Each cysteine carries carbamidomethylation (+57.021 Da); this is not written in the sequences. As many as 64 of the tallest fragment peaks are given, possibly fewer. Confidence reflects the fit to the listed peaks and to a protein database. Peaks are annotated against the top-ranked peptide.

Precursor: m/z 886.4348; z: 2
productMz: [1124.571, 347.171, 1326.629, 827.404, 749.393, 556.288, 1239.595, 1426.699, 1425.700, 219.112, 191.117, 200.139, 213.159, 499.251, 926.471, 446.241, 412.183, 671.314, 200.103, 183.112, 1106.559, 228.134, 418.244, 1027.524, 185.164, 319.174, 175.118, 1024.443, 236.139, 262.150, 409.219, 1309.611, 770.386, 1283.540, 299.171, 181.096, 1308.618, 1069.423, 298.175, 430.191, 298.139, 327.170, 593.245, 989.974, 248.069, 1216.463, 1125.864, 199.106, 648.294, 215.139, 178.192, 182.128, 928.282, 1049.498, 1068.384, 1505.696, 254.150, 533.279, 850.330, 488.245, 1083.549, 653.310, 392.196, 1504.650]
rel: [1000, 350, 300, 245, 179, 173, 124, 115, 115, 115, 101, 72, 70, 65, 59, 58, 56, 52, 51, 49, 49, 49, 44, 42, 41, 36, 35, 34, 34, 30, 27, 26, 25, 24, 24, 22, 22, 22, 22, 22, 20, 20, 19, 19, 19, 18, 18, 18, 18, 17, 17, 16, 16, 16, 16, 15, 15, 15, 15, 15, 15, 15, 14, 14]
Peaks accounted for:
- 175.118: y1+ +R
- 262.150: y2+ +S
- 409.219: y3+ +F
- 556.288: y4+ +F
- 671.314: y5+ +D
- 770.386: y6+ +V
- 827.404: y7+ +G
- 926.471: y8+ +V
- 1027.524: y9+ +T
- 1124.571: y10+ +P
- 1239.595: y11+ +D
- 1326.629: y12+ +S
- 1425.700: y13+ +V
- 219.112: b2+ +FA
- 347.171: b3+ +Q
- 446.241: b4+ +V
- 648.294: b6+ +SD
- 392.196: y3-NH3+
- 653.310: y5-H2O+
- 1106.559: y10-H2O+
- 1308.618: y12-H2O+
- 1309.611: y12-NH3+
- 1083.549: b11-H2O+
- 191.117: a2+
- 319.174: a3+
- 418.244: a4+
- 181.096: internal-PT-H2O
- 199.106: internal-PT
- 200.103: internal-AQ
- 200.139: internal-QV-CO
- 228.134: internal-QV
- 298.175: internal-PTV
- 299.171: internal-AQV
- 430.191: internal-QVSD
- 1426.699: y13+ isotope
Suggested sequence: FAQVSDPTVGVDFFSR [0.99]
Molecular formula: C81H118N20O25
Mass error: -1.5 ppm
Explained intensity: 80%
Bonds covered: 14 of 15
Taxon: Homo sapiens
Observed mass: 1770.855 Da

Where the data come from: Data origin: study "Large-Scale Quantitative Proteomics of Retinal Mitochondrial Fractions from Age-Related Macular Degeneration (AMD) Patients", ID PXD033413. Species: Homo sapiens. Experimental condition: material: retinal pigment epithelium, organelle-enriched fraction; clinical group: early AMD (Minnesota Grading System stage 2). Proteins were proteolysed with trypsin. Instrument used: Orbitrap Fusion Lumos.